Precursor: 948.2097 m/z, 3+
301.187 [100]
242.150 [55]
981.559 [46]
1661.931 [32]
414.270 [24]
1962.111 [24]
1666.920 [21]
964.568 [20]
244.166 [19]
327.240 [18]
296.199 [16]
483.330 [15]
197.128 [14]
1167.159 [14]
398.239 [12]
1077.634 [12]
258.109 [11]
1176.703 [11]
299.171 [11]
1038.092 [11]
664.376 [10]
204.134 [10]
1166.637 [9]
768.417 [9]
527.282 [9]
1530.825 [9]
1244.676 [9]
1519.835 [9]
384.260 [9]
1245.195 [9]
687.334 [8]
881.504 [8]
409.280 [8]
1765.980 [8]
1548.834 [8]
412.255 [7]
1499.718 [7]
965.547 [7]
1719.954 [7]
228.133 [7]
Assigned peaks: none
Proposed peptide: no peptide assigned

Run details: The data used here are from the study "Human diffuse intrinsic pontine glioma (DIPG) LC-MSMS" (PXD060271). Species of origin: Homo sapiens. The study examines how H3.3K27M oncohistones drive CREB5/ID1 expression to sustain stem-like states in diffuse intrinsic pontine glioma (DIPG) cells, and how CREB5 works with the chromatin remodeler BRG1. This dataset is an anti-Flag immunoprecipitation mass spectrometry experiment in DIPG cells, comparing a Flag-tagged bait with an empty vector control. Sample details: material: cells; extract: anti-Flag immunoprecipitation. Digested with trypsin. Spectra were acquired by HCD fragmentation; the instrument was Q Exactive HF.